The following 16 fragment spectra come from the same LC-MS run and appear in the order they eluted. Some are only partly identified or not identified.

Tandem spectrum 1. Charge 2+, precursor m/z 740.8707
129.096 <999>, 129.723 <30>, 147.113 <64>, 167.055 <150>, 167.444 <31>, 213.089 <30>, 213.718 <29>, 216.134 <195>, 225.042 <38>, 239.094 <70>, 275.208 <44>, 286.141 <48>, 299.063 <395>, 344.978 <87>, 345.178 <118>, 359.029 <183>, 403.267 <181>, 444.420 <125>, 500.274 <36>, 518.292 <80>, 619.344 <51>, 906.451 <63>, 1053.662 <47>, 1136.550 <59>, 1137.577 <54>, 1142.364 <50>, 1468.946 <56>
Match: no reliable match

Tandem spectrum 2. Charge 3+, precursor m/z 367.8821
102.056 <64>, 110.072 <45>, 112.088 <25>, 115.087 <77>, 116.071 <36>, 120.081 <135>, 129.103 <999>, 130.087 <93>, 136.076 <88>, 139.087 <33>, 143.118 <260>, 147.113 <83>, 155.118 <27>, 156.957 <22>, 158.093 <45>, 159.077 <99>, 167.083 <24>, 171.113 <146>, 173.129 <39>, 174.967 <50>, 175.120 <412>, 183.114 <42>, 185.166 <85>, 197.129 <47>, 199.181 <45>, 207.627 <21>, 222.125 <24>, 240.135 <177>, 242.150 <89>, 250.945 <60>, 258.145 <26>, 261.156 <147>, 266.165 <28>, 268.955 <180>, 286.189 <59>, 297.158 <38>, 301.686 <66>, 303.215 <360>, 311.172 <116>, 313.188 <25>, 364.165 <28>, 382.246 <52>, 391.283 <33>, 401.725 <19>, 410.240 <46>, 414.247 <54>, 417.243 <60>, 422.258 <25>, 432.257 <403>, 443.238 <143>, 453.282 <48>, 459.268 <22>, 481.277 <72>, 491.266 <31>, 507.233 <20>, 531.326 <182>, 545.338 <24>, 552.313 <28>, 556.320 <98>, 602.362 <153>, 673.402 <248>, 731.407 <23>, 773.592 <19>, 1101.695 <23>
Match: LSGELGLKER, probability 0.50; or LSGELGLEKR, probability 0.25; or something else, probability 0.25
Matched peaks for the first candidate: {"Imm-E": 102.056, "Imm-R-NH3": 112.088, "y1-NH3": 158.093, "a2": 173.129, "y1": 175.120, "b2-H2O": 183.114, "y3-H2O^2+": 207.627, "b3-H2O": 240.135, "b3": 258.145, "y5^2+": 301.686, "y3-H2O": 414.247, "y3": 432.257, "y4": 545.338, "y5": 602.362}

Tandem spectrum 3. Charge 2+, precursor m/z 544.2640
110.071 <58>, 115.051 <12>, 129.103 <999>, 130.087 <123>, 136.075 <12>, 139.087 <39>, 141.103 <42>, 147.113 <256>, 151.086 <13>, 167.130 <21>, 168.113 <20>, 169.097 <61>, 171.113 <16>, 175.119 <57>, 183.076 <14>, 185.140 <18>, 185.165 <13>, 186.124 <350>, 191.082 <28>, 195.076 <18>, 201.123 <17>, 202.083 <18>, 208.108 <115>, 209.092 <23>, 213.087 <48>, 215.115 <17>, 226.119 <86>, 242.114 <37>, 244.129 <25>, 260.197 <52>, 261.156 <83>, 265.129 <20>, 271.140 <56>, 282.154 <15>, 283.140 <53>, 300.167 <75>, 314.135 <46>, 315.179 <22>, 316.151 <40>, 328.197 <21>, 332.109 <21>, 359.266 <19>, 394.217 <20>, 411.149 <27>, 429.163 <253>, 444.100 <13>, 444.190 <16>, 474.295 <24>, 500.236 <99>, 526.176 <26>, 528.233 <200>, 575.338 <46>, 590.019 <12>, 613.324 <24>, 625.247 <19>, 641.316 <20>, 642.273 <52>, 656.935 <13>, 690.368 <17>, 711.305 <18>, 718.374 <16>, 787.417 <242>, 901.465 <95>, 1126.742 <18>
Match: no reliable match
Seems to contain ions of: GKNPDTDVIK/2 at m/z 543.80, with y1 147.113, b2 186.124, y2 260.197, b3 300.167, y3 359.266, y4 474.295, y5 575.338, y6 690.368, y7 787.417, y8 901.465

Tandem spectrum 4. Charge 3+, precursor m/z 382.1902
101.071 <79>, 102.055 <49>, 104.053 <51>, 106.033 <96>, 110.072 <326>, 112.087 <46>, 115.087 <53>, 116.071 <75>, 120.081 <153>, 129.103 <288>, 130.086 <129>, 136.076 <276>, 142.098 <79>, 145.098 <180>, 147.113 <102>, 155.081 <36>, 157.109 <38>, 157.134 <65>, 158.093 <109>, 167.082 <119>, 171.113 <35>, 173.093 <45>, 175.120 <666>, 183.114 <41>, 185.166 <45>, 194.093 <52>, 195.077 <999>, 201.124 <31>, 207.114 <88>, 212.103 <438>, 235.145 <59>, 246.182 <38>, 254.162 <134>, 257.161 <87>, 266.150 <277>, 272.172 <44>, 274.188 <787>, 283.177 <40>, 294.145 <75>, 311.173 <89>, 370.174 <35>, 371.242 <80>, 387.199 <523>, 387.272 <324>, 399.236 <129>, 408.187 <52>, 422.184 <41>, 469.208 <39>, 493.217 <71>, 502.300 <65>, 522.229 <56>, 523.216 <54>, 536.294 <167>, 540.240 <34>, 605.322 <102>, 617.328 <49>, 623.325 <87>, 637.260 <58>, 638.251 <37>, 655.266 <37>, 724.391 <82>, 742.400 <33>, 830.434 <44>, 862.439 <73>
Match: HGGSSILASC[Carbamidomethyl]R, probability 0.30; or something else, probability 0.70
Matched peaks: {"Imm-H": 110.072, "Imm-R-NH3": 112.087, "y1-H2O": 157.109, "y1-NH3": 158.093, "y1": 175.120, "y3": 422.184, "y4": 493.217}

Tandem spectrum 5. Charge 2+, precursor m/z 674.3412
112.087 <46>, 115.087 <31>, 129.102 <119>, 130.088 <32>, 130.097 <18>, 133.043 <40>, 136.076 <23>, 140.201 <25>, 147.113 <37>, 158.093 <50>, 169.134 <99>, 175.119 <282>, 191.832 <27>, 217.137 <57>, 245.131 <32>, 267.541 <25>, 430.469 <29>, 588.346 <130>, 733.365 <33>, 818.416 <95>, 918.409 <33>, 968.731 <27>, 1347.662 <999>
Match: LMERDDGTLAAR, probability 0.90
Chemical formula: C54H94N18O20S; Error: +4.9 ppm; Cleavages seen: 5 of 11
Matched peaks: {"Imm-R-NH3": 112.087, "y1-NH3": 158.093, "y1": 175.119, "a2": 217.137, "b2": 245.131, "y6": 588.346, "y8": 818.416, "b8": 918.409, "prec": 1347.662}

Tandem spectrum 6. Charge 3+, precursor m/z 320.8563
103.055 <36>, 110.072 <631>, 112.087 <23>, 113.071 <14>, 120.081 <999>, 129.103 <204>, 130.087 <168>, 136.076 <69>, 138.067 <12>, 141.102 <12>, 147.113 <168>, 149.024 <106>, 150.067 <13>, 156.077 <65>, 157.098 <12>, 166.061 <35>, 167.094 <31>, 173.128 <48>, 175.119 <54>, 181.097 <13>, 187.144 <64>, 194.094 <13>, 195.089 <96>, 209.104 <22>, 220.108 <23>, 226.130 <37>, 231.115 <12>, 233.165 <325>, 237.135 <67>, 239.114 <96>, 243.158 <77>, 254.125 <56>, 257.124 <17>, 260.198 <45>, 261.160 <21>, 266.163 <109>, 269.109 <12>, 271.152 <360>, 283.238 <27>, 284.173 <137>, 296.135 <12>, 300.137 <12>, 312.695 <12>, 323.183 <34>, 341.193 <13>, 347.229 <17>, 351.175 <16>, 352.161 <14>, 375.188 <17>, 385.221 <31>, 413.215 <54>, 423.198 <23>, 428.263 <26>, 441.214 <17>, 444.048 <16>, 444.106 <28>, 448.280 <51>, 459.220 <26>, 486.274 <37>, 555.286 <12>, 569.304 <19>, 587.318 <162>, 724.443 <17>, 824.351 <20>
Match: LFITTTHK, probability 0.95
Chemical formula: C45H73N11O12; Error: +3.2 ppm; Cleavages seen: 6 of 7
Matched peaks: {"Imm-H": 110.072, "Imm-F": 120.081, "y1-H2O": 129.103, "y1-NH3": 130.087, "y1": 147.113, "a2": 233.165, "TH internal": 239.114, "b2": 261.160, "y2-H2O": 266.163, "y2": 284.173, "y3": 385.221, "TTTH internal": 441.214, "y4": 486.274, "y5-H2O": 569.304, "y5": 587.318}

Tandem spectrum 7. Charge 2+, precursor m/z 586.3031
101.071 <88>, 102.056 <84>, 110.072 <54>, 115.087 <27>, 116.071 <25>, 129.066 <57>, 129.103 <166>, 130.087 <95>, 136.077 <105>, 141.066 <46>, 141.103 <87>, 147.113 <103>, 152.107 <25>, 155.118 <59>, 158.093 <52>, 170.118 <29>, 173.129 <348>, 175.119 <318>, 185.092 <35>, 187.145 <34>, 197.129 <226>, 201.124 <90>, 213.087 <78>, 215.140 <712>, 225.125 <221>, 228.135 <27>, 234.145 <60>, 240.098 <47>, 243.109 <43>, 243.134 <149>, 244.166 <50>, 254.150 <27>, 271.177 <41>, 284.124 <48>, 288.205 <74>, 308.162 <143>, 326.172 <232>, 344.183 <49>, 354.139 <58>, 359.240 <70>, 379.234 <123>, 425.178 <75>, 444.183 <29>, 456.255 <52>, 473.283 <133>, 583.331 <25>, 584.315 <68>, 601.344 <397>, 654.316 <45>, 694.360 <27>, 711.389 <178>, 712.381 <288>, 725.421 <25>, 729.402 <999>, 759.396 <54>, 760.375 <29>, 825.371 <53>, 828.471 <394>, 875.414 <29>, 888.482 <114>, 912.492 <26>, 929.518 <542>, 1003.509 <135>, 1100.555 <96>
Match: no reliable match
Seems to contain ions of: ELTVQQNALR/2 at m/z 586.33, with y1 175.119, b2 243.134, y2 288.205, b3 344.183, y3 359.240, y4 473.283, y5 601.344, y6 729.402, y7 828.471, y8 929.518

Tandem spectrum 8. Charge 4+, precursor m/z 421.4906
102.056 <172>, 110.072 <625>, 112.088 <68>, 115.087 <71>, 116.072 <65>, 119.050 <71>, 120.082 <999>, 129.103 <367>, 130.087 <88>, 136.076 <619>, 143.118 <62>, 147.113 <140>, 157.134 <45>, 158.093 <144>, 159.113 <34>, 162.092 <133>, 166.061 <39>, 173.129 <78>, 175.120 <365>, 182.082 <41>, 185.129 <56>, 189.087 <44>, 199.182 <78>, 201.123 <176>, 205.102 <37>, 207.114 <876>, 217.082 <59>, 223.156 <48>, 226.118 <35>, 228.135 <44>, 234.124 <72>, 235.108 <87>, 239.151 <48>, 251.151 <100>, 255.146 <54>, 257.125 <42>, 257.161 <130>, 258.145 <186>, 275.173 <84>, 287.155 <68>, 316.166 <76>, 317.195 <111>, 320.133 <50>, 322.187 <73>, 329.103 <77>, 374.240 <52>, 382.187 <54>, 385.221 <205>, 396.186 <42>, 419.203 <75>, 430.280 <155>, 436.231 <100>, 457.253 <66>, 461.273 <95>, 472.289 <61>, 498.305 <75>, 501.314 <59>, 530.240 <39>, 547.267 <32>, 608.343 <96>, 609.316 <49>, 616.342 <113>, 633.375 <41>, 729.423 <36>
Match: KVAEHLGFTAQALAAR, probability 0.70; or something else, probability 0.30
Matched peaks: {"Imm-E": 102.056, "Imm-H": 110.072, "Imm-R-NH3": 112.088, "Imm-F": 120.082, "y1-NH3": 158.093, "y1": 175.120, "y3": 317.195, "y4": 430.280, "y5": 501.314}

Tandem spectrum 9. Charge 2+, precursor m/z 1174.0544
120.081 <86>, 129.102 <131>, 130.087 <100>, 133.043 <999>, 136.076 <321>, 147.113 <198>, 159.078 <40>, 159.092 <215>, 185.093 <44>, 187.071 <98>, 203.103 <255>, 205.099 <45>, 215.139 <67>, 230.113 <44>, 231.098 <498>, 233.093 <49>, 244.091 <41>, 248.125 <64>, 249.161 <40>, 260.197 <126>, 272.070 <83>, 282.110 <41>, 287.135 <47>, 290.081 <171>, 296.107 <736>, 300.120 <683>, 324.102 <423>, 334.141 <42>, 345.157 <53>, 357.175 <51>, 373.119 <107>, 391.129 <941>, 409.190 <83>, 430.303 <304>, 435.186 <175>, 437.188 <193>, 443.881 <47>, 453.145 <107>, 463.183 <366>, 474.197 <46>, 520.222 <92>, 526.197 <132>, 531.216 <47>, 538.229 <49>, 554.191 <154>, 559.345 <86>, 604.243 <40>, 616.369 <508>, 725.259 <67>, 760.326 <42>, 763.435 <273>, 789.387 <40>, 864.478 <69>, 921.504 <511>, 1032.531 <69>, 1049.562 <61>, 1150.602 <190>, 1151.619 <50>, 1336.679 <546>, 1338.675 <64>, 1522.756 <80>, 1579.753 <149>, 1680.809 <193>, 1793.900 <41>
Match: none found

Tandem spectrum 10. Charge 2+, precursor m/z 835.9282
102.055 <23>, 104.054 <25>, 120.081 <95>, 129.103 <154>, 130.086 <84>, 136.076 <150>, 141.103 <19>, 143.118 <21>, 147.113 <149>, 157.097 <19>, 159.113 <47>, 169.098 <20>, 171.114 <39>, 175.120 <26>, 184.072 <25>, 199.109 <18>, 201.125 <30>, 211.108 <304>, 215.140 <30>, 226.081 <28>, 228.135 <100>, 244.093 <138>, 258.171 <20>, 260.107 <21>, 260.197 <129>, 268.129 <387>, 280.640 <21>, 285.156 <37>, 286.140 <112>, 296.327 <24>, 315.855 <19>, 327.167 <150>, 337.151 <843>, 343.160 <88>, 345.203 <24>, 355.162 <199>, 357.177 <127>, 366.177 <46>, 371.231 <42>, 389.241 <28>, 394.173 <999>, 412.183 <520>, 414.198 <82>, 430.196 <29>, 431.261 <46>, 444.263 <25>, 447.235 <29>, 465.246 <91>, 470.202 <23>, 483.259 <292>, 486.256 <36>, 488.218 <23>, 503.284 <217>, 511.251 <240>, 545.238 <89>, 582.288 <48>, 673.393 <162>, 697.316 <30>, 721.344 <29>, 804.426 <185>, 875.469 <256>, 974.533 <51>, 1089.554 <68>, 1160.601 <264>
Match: no reliable match

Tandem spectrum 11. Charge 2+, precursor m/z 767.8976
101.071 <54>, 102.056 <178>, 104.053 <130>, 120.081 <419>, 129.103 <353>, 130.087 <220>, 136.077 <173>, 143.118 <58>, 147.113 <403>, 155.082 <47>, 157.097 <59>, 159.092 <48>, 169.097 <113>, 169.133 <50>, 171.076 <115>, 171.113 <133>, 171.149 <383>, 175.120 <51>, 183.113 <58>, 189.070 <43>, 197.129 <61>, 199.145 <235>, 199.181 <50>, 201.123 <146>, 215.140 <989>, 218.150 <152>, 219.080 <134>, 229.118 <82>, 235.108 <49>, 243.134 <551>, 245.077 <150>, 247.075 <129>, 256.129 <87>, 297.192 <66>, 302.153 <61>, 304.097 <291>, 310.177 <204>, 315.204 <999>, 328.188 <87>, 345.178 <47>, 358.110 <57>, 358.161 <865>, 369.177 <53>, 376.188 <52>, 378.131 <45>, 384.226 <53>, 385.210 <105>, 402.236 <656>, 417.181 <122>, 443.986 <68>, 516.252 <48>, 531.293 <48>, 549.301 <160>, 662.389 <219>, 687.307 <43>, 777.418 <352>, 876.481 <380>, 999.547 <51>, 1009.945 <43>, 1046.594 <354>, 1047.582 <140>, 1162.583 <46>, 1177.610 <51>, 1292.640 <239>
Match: not identified

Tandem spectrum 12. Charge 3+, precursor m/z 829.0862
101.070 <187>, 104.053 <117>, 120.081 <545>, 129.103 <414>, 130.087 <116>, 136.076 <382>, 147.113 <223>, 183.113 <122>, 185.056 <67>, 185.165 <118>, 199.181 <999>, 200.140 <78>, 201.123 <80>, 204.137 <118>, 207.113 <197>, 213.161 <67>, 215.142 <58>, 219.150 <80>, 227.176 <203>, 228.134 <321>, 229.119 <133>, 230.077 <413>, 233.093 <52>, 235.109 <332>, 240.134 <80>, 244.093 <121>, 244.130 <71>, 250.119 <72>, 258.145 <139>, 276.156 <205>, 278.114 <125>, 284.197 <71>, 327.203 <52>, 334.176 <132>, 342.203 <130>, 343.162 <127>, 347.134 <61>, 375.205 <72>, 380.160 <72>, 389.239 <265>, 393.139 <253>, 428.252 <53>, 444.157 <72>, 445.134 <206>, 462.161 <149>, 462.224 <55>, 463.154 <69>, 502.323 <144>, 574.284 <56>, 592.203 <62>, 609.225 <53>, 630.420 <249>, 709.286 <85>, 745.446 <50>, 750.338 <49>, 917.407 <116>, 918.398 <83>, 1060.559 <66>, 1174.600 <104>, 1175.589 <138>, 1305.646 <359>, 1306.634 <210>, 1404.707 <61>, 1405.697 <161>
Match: none found
Seems to contain ions of: ILDNYSFVQVMNEDADKIIEK/3 at m/z 828.75, with y1 147.113, b2 227.176, y2 276.156, b3 342.203, y3 389.239, y4 502.323, y5 630.420, y6 745.446, y9 1060.559, y10 1174.600, y12 1404.707

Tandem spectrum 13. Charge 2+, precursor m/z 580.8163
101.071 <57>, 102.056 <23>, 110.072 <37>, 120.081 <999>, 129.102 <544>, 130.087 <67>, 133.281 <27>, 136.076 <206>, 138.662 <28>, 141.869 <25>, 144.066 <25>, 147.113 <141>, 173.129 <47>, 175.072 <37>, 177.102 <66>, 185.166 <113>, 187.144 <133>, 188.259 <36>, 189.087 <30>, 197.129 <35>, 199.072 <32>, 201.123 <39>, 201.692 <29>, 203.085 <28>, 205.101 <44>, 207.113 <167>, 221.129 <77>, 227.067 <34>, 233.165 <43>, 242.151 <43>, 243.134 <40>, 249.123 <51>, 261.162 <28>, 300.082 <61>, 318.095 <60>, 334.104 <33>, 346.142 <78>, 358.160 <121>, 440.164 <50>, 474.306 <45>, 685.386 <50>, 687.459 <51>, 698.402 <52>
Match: unidentified

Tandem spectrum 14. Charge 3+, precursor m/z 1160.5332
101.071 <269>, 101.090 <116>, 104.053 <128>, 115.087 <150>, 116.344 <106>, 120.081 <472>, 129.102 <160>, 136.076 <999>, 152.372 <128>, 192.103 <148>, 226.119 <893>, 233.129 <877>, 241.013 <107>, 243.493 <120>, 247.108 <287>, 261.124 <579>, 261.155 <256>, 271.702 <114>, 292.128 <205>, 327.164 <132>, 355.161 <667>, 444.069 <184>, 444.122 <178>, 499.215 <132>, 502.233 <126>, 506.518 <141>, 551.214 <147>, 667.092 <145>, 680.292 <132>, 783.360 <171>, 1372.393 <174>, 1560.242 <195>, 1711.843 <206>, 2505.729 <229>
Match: unassigned

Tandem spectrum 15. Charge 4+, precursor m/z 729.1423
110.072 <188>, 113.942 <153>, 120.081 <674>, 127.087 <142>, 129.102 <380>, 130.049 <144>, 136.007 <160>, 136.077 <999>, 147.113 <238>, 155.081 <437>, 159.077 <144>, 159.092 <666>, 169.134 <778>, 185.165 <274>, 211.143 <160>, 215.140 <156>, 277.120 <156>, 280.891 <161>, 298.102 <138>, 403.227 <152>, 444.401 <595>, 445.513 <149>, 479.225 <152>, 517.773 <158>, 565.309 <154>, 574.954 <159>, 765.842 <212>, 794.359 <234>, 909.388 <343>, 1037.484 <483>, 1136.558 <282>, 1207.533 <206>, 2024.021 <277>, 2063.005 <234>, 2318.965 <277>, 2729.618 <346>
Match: unassigned

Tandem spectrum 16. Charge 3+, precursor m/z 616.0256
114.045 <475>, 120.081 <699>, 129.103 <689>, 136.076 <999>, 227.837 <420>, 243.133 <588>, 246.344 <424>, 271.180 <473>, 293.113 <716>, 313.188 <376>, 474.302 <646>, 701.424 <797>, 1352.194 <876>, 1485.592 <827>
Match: unassigned

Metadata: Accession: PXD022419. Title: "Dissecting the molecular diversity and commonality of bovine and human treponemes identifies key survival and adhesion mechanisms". Sample details: material: cell pellet. Digested with trypsin. The spectra were recorded on Q Exactive.